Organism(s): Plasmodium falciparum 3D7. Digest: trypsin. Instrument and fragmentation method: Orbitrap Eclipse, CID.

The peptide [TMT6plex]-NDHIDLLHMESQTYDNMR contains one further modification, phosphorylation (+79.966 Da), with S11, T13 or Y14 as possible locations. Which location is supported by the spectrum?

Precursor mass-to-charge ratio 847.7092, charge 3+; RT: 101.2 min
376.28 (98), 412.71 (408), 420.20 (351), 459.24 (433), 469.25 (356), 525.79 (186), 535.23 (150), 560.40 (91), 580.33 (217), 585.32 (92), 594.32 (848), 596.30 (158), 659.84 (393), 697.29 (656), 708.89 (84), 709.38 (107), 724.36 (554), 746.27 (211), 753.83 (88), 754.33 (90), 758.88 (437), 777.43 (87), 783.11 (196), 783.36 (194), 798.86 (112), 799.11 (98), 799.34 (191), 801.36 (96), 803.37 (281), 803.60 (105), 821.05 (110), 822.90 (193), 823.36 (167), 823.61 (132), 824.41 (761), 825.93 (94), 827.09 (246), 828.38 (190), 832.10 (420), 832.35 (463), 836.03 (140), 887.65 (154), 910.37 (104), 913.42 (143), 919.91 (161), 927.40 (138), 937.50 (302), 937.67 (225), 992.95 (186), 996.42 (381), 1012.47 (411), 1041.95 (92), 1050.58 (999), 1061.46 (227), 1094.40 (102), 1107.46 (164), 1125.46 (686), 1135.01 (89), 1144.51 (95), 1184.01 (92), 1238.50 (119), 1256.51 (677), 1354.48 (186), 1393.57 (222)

Modification site S11, peptide [TMT6plex]-NDHIDLLHMES[Phospho]QTYDNMR. The site that agrees with y6 at 799.34 and y7 at 927.40 is S11 and not T13. Agreement with y6 at 799.34 and y7 at 927.40 is found for S11 but not for Y14.

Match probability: 0.99
Ions assigned:
y3: 420.20
y4: 535.23
y6: 799.34
y7: 927.40
y8: 1094.40
y10: 1354.48
y11 2+: 746.27
y16 2+: 1041.95
b2: 459.24
b3: 596.30
b4: 709.38
b5: 824.41
b5 2+: 412.71
b6: 937.50
b6 2+: 469.25
b7: 1050.58
b7 2+: 525.79
b8 2+: 594.32
b9 2+: 659.84
b10 2+: 724.36
b15 2+: 1061.46
b17 2+: 1184.01
y7-NH3: 910.37
y8-H3PO4: 996.42
y9-H3PO4: 1125.46
y10-H3PO4: 1256.51
y11-H3PO4: 1393.57
y11-H3PO4 2+: 697.29
y12-H3PO4 2+: 753.83
y16-H3PO4 2+: 992.95
b8-H2O 2+: 585.32
b11-H3PO4 2+: 758.88
b11-H2O 2+: 798.86
b12-H3PO4 2+: 822.90
b13-H2O 2+: 913.42
b15-H3PO4 2+: 1012.47
b17-H3PO4 2+: 1135.01
y12-H3PO4 2+ M+1: 754.33